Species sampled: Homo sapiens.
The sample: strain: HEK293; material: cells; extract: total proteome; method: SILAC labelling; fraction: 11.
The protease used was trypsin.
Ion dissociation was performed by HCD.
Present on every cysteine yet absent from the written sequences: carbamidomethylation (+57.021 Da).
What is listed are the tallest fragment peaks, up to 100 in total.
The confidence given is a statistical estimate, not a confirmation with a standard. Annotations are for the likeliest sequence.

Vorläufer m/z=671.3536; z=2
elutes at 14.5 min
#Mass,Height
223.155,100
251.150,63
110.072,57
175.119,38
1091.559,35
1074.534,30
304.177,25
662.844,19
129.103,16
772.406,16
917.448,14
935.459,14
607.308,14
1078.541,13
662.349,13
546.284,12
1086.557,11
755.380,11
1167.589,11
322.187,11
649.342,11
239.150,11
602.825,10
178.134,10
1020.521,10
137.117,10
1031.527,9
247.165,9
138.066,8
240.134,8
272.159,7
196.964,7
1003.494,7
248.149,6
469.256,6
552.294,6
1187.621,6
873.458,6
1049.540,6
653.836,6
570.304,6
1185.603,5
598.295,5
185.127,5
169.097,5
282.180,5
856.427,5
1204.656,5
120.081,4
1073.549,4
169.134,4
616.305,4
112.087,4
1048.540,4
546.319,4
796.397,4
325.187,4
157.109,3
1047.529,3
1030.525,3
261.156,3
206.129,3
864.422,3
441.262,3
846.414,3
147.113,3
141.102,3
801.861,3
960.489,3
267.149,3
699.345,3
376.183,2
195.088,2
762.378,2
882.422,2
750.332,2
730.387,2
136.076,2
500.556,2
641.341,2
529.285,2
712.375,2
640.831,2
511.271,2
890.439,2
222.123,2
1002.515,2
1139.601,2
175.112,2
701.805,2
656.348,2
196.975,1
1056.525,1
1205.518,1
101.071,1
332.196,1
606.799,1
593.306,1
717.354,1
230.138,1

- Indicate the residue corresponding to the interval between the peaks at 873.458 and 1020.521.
  It works out to 147.063, which fits phenylalanine (F) (residue mass 147.068).

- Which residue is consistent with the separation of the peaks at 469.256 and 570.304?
  Delta = 101.048; match: threonine (T) (residue mass 101.048).

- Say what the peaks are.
  223.155 a2
251.150 b2
110.072 H immonium
175.119 y1
1091.559 y9
1074.534 y9-17
304.177 b3-18
662.844 precursor-17^2
772.406 y6
662.349 precursor-18^2
546.284 y9^2
755.380 y6-17
1167.589 b10
322.187 b3
649.342 b6-18
602.825 y10^2
1020.521 y8
1003.494 y8-17
469.256 b4
552.294 b5-18
1187.621 y10-17
873.458 y7
570.304 b5
598.295 internal PESQR
185.127 internal IA
856.427 y7-17
120.081 F immonium
1073.549 y9-18
112.087 R-17 immonium
796.397 b7
157.109 y1-18
441.262 a4
529.285 y4-17
1002.515 y8-18
1139.601 a10
101.071 Q immonium
332.196 internal IAF

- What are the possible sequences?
  HIAFTPESQRR (0.99)

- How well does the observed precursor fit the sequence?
  Calculation gives m/z 671.3547, hence an error of -1.7 ppm.

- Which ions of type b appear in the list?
  b2, b3, b4, b5, b7 and b10.

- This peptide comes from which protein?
  Serine/threonine-protein phosphatase 6 regulatory subunit 3 (PPP6R3, Q5H9R7), residues 627 to 637.